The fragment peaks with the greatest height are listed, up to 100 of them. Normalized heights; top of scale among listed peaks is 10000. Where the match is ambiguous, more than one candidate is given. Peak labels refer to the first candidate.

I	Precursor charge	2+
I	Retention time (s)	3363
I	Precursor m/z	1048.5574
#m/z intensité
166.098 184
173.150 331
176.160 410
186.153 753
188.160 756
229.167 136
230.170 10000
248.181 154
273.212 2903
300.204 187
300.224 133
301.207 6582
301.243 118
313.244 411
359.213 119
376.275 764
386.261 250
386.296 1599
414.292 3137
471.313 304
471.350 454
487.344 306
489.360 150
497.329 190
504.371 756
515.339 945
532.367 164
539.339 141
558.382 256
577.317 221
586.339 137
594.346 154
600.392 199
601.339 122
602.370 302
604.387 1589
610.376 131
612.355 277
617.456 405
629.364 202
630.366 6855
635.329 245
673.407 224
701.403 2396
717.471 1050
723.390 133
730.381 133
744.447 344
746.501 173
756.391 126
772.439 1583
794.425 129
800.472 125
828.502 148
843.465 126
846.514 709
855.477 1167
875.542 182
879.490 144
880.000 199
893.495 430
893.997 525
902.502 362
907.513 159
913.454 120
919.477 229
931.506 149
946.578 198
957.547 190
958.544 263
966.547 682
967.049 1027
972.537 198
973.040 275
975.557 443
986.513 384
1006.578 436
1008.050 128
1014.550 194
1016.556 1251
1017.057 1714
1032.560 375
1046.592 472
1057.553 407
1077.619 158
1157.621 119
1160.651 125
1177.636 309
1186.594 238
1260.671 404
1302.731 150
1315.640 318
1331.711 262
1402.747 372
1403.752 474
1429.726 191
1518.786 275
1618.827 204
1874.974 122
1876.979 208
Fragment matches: 376.28 (y1+) | 604.39 (y2+) | 717.47 (y3+) | 846.51 (y4+) | 975.56 (y5+) | 1046.59 (y6+) | 1177.64 (y7+) | 301.21 (b1+) | 414.29 (b2+) | 515.34 (b3+) | 630.37 (b4+) | 701.40 (b5+) | 772.44 (b6+) | 919.48 (b7+) | 828.50 (y4-H2O+) | 957.55 (y5-H2O+) | 1260.67 (y8-CH4SO+) | 1331.71 (y9-CH4SO+) | 1402.75 (y10-CH4SO+) | 1618.83 (y12-CH4SO+) | 497.33 (b3-H2O+) | 612.36 (b4-H2O+) | 855.48 (b7-CH4SO+) | 986.51 (b8-CH4SO+) | 1057.55 (b9-CH4SO+) | 1186.59 (b10-CH4SO+) | 1315.64 (b11-CH4SO+) | 273.21 (a1+) | 386.30 (a2+) | 487.34 (a3+) | 602.37 (a4+) | 673.41 (a5+) | 744.45 (a6+) | 1016.56 (p-CH4SO++) | 230.17 (intact tag) | 1017.06 (p-CH4SO++ M+1) | 1403.75 (y10-CH4SO+ M+1)
Peptide: (+229.16)-AITDAAM(+15.99)MAEELK(+100.02)K(+229.16)
Match probability: 85%
Elemental formula: C84[13C]8H156N18[15N]2O30S2
Monoisotopic mass: 2095.0947 Da
Explained intensity: 76%
Measured neutral mass: 2095.100 Da
Residues whose order the peaks leave open: none

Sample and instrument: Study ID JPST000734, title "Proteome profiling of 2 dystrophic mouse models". Sample: Mus musculus. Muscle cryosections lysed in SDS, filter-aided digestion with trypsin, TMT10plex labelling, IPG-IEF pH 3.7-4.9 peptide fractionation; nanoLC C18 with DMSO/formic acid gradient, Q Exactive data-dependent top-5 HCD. Sample details: strain: C57BL/6 background; material: tibialis anterior muscle; health: mixed: healthy and Duchenne muscular dystrophy models; time: 16 weeks of age; multiplexed genotypes: wild type, mdx, mdx52 (3 mice each); fraction: IEF fraction 19. Peptides were generated by digestion with trypsin. Instrument used: Q Exactive. Fragmentation used: HCD.